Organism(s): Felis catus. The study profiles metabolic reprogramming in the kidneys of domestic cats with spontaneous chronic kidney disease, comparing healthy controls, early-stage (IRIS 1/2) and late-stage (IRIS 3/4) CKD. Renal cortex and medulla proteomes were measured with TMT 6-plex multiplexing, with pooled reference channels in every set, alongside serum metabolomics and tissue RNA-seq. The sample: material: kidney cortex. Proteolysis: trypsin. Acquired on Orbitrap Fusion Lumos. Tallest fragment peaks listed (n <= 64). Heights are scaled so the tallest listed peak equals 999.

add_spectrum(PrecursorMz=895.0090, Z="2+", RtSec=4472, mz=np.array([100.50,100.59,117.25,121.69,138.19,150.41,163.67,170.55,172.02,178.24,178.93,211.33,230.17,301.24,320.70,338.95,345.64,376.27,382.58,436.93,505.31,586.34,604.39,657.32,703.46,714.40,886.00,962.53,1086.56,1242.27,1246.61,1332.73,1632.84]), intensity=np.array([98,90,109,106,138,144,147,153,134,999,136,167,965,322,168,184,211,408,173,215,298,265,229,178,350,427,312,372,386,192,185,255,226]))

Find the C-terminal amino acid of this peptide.
K = lysine.

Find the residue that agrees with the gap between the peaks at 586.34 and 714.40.
The difference is 128.06, which corresponds to glutamine (Q), residue mass 128.06.

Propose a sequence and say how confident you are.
{"[TMT6plex]-VQEQLGSDVVEK[TMT6plex]": "99%"}

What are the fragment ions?
230.17 is whole tag, 714.40 is b(4), 376.27 is y(1), 1086.56 is b(8), 962.53 is y(7), 703.46 is y(4), 301.24 is a(1), 886.00 is parent-H2O 2+, 505.31 is y(2), 586.34 is b(3), 1332.73 is y(10), 604.39 is y(3)

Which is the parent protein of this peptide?
Phosphomannomutase (PMM2, A0ABI7WPV6), residues 52 to 63.

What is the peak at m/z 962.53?
At m/z 962.53 the ion is y(7), which denotes the last 7 residues (GSDVVEK), charge 1+.